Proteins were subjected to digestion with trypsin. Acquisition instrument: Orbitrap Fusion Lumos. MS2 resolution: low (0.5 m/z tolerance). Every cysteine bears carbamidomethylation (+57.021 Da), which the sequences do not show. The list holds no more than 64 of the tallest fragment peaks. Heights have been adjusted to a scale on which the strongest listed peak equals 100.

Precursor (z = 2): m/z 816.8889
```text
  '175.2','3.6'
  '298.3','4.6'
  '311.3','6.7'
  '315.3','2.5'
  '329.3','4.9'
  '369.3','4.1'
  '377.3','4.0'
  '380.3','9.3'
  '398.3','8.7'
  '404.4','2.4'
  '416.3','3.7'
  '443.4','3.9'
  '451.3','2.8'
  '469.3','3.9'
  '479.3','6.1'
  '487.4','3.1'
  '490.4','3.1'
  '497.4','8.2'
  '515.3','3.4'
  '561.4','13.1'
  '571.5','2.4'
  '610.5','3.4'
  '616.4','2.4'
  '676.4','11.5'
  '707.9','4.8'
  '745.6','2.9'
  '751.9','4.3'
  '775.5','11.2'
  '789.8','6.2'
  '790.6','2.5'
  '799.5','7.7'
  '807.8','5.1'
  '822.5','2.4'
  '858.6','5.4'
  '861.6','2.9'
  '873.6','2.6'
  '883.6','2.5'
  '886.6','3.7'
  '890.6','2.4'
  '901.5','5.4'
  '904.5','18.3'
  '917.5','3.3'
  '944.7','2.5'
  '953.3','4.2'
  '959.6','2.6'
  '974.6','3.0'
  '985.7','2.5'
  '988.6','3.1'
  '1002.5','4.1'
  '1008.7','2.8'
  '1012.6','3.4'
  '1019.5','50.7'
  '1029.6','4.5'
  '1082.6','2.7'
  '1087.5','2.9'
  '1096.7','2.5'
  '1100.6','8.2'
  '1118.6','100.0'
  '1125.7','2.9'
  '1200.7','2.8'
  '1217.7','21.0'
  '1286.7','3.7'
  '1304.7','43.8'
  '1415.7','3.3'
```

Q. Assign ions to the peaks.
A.
| m/z | ion |
|---|---|
| 175.2 | y1 |
| 311.3 | b3-H2O |
| 329.3 | b3 |
| 377.3 | y3 |
| 398.3 | b4-H2O |
| 416.3 | b4 |
| 487.4 | a5 |
| 490.4 | y4 |
| 497.4 | b5-H2O |
| 515.3 | b5 |
| 561.4 | y5 |
| 676.4 | y6 |
| 775.5 | y7 |
| 858.6 | b8 |
| 886.6 | y8-H2O |
| 904.5 | y8 |
| 1002.5 | y9-NH3 |
| 1019.5 | y9 |
| 1100.6 | y10-H2O |
| 1118.6 | y10 |
| 1125.7 | b11-H2O |
| 1200.7 | y11-NH3 |
| 1217.7 | y11 |
| 1286.7 | y12-H2O |
| 1304.7 | y12 |
| 1415.7 | y13-NH3 |

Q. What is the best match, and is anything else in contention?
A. EAQSVVDEVDALSDR - confident